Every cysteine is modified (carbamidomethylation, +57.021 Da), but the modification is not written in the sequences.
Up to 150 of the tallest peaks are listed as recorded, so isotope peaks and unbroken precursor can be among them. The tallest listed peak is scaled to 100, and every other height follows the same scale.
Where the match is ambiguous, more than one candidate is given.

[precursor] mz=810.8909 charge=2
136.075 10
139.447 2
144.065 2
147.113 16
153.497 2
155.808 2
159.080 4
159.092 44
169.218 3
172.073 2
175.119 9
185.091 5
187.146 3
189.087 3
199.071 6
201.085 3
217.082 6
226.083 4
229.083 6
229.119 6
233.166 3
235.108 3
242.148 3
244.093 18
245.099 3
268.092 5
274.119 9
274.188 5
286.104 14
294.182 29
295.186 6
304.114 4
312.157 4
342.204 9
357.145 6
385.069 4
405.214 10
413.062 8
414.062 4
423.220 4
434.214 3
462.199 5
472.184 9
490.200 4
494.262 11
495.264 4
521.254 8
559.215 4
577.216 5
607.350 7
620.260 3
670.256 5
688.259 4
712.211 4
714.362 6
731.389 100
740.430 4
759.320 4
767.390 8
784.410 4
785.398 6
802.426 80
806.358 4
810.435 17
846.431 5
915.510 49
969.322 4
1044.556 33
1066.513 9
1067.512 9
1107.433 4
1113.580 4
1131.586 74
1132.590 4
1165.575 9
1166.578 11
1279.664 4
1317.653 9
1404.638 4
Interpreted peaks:
159.092: Imm-W
175.119: y1
189.087: a2
199.071: b2-H2O
217.082: b2
274.119: internal-SW
274.188: y2
286.104: b3-H2O
304.114: b3
434.214: y3
462.199: a4
472.184: b4-H2O
490.200: b4
521.254: y4
559.215: b5-H2O
688.259: b6-H2O
714.362: y6-NH3
731.389: y6
784.410: y7-H2O
785.398: y7-NH3
802.426: y7
915.510: y8
1044.556: y9
1113.580: y10-H2O
1131.586: y10
1132.590: y10 isotope
1317.653: y11
Possible sequences:
* DTSWSEIAPLSCVR [near certain, 99%]
Molecular formula: C69H109N19O24S
Backbone bonds with an ion: 11 of 13
Peptide ends: one end was not made by the enzyme
Order taken from the database: D1-T2, P9-L10

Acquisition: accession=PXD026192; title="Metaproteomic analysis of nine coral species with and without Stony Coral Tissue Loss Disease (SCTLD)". Conditions of this sample: organism: Colpophyllia natans; material: coral nubbin (tissue with skeleton). Proteins were subjected to digestion with trypsin. The data come from Orbitrap Fusion Lumos.